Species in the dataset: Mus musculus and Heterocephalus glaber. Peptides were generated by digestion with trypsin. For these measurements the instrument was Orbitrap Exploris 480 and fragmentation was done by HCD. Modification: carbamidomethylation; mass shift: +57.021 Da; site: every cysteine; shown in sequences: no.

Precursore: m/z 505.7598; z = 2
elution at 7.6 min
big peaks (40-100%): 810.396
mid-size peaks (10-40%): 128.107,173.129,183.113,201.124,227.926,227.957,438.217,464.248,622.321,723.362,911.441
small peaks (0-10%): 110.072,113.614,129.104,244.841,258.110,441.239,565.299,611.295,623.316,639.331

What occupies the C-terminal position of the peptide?
Arginine, i.e. R.

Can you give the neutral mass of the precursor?
Take the m/z, subtract 1.00728, multiply what remains by 2, and you get 1009.505 Da.

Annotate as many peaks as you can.
464.248  y_4
565.299  y_5 +T
622.321  y_6 +G
723.362  y_7 +T
810.396  y_8 +S
911.441  y_9 +T
201.124  b_2 +VT
183.113  b_2-H2O
173.129  a_2

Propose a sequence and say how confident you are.
VTSTGTTTSR
ID confidence: firm, 99%

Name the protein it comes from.
Fibrinogen alpha chain (Fga, A0AAX6Q9Q5, Heterocephalus glaber), residues 395 to 404 (other genes whose proteins hold it: 1).

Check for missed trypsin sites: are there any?
Missed cleavages: none.

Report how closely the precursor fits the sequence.
+1.0 ppm, based on a calculated m/z of 505.7593.

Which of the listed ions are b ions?
b2.